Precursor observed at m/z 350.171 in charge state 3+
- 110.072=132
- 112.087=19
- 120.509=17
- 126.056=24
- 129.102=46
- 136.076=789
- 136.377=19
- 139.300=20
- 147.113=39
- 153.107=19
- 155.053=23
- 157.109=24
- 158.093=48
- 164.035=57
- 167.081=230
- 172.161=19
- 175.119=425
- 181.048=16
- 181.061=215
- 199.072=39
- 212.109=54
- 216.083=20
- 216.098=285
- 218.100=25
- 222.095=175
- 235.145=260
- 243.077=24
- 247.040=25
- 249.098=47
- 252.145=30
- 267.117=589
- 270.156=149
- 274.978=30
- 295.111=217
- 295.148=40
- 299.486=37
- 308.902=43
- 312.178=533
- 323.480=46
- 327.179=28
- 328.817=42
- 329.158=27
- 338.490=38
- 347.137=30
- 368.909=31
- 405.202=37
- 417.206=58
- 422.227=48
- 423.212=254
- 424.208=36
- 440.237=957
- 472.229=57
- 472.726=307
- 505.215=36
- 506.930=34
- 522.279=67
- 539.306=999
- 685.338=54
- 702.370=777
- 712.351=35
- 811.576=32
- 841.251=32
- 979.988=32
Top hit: SQMYVQHR, 99%
Formula: C44H69N15O13S
Calculated mass: 1047.4920 Da
Share of listed intensity explained: 77%
Bond coverage: 6 of 7
Species: Homo sapiens
Stretches of unproven order: S1-Q2
Annotated peaks: y1 (175.119); y2 (312.178); y3 (440.237); y4 (539.306); y4^2 (270.156); y5 (702.370); y6^2 (417.206); b2 (216.098); b3 (347.137); y1-H2O (157.109); y1-NH3 (158.093); y2-NH3 (295.148); y3-H2O (422.227); y3-NH3 (423.212); y3-NH3^2 (212.109); y4-NH3 (522.279); y5-NH3 (685.338); y7-NH3^2 (472.726); b2-NH3 (199.072); internal MY-CO (267.117); internal MY (295.111); imm(H) (110.072); imm(R-NH3) (112.087); imm(Y) (136.076)

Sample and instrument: Sampled organism(s): Homo sapiens. Proteolysis: trypsin. MS2 fragmentation method: HCD.